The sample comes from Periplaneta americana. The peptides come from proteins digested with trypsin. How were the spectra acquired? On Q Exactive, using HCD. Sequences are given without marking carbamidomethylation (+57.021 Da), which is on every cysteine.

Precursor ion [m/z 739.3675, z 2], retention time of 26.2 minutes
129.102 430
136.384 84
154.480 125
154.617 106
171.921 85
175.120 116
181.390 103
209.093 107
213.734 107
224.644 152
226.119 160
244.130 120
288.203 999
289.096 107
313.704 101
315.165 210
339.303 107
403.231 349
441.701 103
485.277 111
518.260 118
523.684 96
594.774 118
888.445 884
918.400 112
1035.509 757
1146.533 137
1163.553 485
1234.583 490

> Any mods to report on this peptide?
Yes. To be listed: deamidation on N10.

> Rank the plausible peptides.
  DKAQFGAELN[Deamidated]DLR (confidence 0.98)

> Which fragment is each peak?
175.12 -> y1, 226.12 -> b2-H2O, 244.13 -> b2, 288.20 -> y2, 315.17 -> b3, 403.23 -> y3, 518.26 -> y4, 888.45 -> y8, 1035.51 -> y9, 1146.53 -> y10-NH3, 1163.55 -> y10, 1234.58 -> y11

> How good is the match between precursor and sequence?
Taking 739.3677 as the calculated m/z, the error equals -0.3 ppm.

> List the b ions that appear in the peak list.
b2 and b3.

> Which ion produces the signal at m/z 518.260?
m/z 518.260 is labelled y4, which refers to the last 4 residues (NDLR), charge 1+.

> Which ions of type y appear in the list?
y1, y2, y3, y4, y8, y9, y10 and y11.